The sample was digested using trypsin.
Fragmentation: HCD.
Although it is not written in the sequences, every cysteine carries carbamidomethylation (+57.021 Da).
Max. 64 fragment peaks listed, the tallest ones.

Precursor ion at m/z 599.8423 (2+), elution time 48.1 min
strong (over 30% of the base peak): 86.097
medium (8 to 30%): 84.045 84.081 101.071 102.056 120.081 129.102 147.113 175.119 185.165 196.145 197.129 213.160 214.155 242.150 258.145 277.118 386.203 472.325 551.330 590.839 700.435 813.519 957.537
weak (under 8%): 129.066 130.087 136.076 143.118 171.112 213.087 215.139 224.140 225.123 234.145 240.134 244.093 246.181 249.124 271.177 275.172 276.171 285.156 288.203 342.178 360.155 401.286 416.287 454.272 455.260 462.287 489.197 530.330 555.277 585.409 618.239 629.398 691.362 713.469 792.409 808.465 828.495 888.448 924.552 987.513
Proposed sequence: QLEDQIAILR
Match probability: 0.99
Precursor error: -1.4 ppm | Explained intensity: 43% | Bonds covered: 8 of 9
Identified fragments: imm E-H2O 84.045; imm L/I 86.097; a1 101.071; imm E 102.056; y1 175.119; a2 214.155; b2-H2O 224.140; b2-NH3 225.123; b2 242.150; y2-NH3 271.177; y2 288.203; y3 401.286; y4 472.325; y5 585.409; p-H2O++ 590.839; y6 713.469; y7 828.495; y8 957.537
Further peaks fit a co-eluting peptide: SGLQIAVNGLVK/2 at m/z 599.86, with y1 147.113; y2 246.181; b3 258.145; b4 386.203; y4 416.287; y5 530.330; y6 629.398; y7 700.435; y8 813.519